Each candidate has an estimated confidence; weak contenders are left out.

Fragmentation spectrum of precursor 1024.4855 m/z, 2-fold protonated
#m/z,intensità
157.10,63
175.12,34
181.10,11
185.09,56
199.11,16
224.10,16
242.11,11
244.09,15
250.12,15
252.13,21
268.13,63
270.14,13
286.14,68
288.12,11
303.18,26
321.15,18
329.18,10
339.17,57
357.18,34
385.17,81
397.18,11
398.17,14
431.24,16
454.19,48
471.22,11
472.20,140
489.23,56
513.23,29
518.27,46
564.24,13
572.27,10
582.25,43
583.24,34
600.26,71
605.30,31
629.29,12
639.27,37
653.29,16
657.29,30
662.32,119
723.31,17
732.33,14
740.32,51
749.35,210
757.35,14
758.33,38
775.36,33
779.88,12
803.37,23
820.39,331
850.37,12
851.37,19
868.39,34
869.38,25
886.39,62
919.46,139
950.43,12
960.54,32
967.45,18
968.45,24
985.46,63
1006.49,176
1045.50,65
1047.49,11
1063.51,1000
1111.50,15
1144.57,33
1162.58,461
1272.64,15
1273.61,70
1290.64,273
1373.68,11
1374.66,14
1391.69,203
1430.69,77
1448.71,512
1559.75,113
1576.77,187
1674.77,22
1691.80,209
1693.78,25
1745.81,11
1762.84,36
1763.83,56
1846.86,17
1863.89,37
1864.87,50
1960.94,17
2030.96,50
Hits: {"SPTADQGTQVGSVASGSSQQR": 0.99}
PTMs: none
Formula: C80H134N28O35
Theoretical neutral mass: 2046.9566 Da
Mass error: -0.1 ppm
Explained intensity: 92%
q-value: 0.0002
Precursor neutral mass: 2046.956 Da
Order not shown by the fragments: none
What each peak is:
a2	157.10
y1	175.12
internal PT-H2O	181.10
b2	185.09
internal PT	199.11
internal DQ	244.09
internal PTA-H2O	252.13
b3-H2O	268.13
internal PTA	270.14
b3	286.14
internal TAD	288.12
y2	303.18
a4	329.18
b4-H2O	339.17
b4	357.18
internal PTAD	385.17
y3	431.24
b5-H2O	454.19
b5	472.20
internal PTADQ	513.23
y4	518.27
a6	572.27
b6-H2O	582.25
b6	600.26
y5	605.30
a7	629.29
b7-H2O	639.27
b7	657.29
y6	662.32
y7-NH3	732.33
b8-H2O	740.32
y7	749.35
b8	758.33
y16-H2O++	779.88
y8-NH3	803.37
y8	820.39
b9-H2O	868.39
b9	886.39
y9	919.46
b10-H2O	967.45
b10	985.46
y10	1006.49
y11-H2O	1045.50
y11	1063.51
b12-H2O	1111.50
y12-H2O	1144.57
y12	1162.58
y13-H2O	1272.64
y13-NH3	1273.61
y13	1290.64
y14-H2O	1373.68
y14-NH3	1374.66
y14	1391.69
y15-H2O	1430.69
y15	1448.71
y16-NH3	1559.75
y16	1576.77
y17-NH3	1674.77
y17	1691.80
b19	1745.81
y18	1762.84
y18 13C	1763.83
y19-NH3	1846.86
y19	1863.89
y20	1960.94

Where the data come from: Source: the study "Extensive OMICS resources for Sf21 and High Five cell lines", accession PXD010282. Species in the dataset: Spodoptera frugiperda and Trichoplusia ni. Sample details: strain: High Five; material: cells; extract: tryptic peptides, high pH reversed-phase prefractionated; method: MaxQuant Andromeda peak list, HCD FTMS. Proteins were subjected to digestion with trypsin. Note that fragments of known charge are reported as if singly charged.